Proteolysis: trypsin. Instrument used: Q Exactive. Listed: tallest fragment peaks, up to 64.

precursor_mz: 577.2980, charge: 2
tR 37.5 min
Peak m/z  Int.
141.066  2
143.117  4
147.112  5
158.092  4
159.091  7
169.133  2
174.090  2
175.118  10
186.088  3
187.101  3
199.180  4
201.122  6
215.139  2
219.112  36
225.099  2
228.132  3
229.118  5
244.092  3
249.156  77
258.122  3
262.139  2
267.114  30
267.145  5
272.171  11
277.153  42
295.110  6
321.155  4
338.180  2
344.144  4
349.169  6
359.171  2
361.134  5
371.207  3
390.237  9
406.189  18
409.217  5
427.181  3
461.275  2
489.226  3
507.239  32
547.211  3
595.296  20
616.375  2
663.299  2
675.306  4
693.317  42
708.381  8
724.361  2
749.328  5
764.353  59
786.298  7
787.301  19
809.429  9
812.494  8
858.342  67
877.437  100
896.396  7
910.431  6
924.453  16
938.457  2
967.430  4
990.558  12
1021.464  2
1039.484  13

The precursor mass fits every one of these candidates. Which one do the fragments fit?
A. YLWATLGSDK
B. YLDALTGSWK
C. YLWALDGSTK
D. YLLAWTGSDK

Answer: D, YLLAWTGSDK. Matched b and y ions by option: 6 for A, 3 for B, 4 for C and 11 for D.

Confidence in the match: 99%
Peak identities: y8 877.437 | a2 249.156 | y7 764.353 | y6 693.317 | b2 277.153 | y5 507.239 | y4 406.189 | b3 390.237 | imm(W) 159.091 | y3 349.169 | TGSD internal 361.134 | y1 147.112 | y6-H2O 675.306 | y5-H2O 489.226 | LAW internal 371.207 | AW internal 258.122 | y2 262.139 | b4 461.275 | AWT internal 359.171